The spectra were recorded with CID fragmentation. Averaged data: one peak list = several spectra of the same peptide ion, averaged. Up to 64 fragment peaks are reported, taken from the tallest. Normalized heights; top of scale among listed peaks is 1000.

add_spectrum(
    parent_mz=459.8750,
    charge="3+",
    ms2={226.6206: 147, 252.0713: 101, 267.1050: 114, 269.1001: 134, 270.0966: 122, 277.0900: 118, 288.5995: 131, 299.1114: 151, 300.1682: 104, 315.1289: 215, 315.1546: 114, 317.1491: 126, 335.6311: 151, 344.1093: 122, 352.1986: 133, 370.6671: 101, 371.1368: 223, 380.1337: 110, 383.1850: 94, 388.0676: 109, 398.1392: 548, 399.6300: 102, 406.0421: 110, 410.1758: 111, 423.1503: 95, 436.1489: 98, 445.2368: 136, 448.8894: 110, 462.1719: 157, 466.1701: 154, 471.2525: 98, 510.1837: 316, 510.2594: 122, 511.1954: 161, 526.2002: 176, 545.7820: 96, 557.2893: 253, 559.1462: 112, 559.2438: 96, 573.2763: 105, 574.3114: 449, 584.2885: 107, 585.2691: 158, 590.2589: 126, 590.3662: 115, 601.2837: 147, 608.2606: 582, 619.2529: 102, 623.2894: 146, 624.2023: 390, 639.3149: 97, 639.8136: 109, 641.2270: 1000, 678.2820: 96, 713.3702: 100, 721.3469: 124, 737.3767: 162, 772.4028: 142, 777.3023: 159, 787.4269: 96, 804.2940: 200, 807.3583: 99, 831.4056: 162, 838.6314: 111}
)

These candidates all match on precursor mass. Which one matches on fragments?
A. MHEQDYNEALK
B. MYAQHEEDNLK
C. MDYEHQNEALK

Chosen: A (MHEQDYNEALK). b and y ions with a match: 7 for A, 0 for B and 2 for C.

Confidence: secure
Ions assigned:
- b5, 641.2270
- b3, 398.1392
- y5, 574.3114
- b5-17, 624.2023
- int(HEQD), 510.1837
- y5-17, 557.2893
- int(NEA), 315.1289
- b6, 804.2940
- b4, 526.2002
- y6, 737.3767
- int(HEQD)+i, 511.1954
- b2, 269.1001
- b3-18, 380.1337